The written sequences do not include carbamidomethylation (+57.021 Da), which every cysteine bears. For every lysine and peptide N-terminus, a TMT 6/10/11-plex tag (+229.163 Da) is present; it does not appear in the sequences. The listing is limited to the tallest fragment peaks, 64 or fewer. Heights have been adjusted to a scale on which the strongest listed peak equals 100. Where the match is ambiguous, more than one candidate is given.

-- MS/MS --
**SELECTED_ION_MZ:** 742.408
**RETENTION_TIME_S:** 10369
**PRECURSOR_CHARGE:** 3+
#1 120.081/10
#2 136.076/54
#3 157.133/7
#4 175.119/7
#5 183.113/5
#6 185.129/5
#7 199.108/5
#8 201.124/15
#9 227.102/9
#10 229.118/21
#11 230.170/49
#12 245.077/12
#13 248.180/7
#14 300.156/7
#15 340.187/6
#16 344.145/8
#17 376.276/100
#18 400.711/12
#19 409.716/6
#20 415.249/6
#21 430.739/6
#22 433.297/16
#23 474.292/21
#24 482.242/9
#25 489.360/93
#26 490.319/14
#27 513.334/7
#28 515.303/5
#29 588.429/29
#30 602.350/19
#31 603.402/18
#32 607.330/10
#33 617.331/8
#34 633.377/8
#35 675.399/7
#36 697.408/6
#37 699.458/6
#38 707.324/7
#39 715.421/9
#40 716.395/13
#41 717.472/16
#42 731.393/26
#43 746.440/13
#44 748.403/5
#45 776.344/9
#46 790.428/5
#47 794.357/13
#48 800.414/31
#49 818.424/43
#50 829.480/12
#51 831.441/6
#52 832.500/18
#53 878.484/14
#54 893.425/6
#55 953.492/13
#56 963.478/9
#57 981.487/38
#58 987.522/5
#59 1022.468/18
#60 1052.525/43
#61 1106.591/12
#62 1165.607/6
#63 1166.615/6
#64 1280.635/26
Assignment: PFQESYALDLDEVIK (0.99)
Modifications: only the fixed ones
Calculated mass: 2224.2033 Da
Bond coverage: 13 of 14
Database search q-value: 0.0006
Protein: Aldehyde dehydrogenase X, mitochondrial (ALDH1B1, P30837)
Location: 130-144
Observed mass: 2224.202 Da
Fragment ions: {"376.276": "y1", "489.360": "y2", "588.429": "y3", "717.472": "y4", "832.500": "y5", "474.292": "b2", "602.350": "b3", "731.393": "b4", "818.424": "b5", "981.487": "b6", "1052.525": "b7", "1165.607": "b8", "1280.635": "b9", "699.458": "y4-H2O", "800.414": "b5-H2O", "963.478": "b6-H2O", "790.428": "a5", "953.492": "a6", "157.133": "int(AL-CO)", "185.129": "int(AL)", "201.124": "int(LD-CO)", "229.118": "int(LD)", "245.077": "int(DE)", "300.156": "int(ALD)", "344.145": "int(DLD)", "120.081": "F immonium", "136.076": "Y immonium", "230.170": "tag ion", "1166.615": "b8 iso1"}

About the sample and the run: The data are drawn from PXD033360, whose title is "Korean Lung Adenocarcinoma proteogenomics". The sample comes from Homo sapiens. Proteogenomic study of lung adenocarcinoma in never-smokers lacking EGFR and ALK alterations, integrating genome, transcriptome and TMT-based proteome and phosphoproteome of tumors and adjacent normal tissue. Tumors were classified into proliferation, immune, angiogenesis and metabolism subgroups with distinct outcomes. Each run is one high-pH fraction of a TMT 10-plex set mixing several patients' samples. Conditions of this sample: material: lung tissue; clinical group: never-smoker lung adenocarcinoma without EGFR or ALK alteration; extract: tryptic peptides, high-pH reversed-phase fraction, global proteome; fraction: 14. Cleaved with trypsin. The instrument was Q Exactive, and the fragmentation method was HCD.